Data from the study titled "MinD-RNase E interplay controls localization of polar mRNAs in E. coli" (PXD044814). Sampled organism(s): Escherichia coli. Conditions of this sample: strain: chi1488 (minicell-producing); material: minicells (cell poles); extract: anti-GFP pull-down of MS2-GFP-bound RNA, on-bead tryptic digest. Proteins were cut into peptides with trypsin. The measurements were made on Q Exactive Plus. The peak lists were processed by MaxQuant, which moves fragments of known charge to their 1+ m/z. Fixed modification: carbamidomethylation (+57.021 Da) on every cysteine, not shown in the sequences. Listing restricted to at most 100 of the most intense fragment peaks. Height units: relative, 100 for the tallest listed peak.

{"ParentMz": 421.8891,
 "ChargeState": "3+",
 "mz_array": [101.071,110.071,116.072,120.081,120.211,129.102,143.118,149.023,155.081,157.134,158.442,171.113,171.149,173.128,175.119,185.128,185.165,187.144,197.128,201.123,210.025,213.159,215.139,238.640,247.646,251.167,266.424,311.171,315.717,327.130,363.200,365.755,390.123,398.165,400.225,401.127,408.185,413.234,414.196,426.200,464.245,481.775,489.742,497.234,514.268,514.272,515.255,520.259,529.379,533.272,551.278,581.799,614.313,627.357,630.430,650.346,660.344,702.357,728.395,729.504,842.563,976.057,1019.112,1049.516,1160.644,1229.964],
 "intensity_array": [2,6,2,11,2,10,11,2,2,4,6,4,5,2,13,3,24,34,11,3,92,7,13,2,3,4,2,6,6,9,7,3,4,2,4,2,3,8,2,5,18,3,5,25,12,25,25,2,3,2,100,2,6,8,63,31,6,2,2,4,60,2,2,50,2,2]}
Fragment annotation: 551.278 = y5; 650.346 = y6; 497.234 = b6-H2O; 464.245 = y4; 175.119 = y1; 143.118 = a2; 363.200 = y3; 614.313 = b7; 171.113 = b2; 533.272 = y5-H2O; 414.196 = b5
Interpretation: VADGATVVSTSTR (99%)
Elemental formula: C51H90N16O21 | Theoretical neutral mass: 1262.6466 Da | Error: -0.9 ppm | Bond coverage: 7 of 12 | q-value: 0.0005 | Protein match: Aconitate hydratase B (acnB, P36683) | Species: Escherichia coli | Neutral mass: 1262.645 Da | Order taken from the database: V1-A2, D3-A5, T6-V7, S11-T12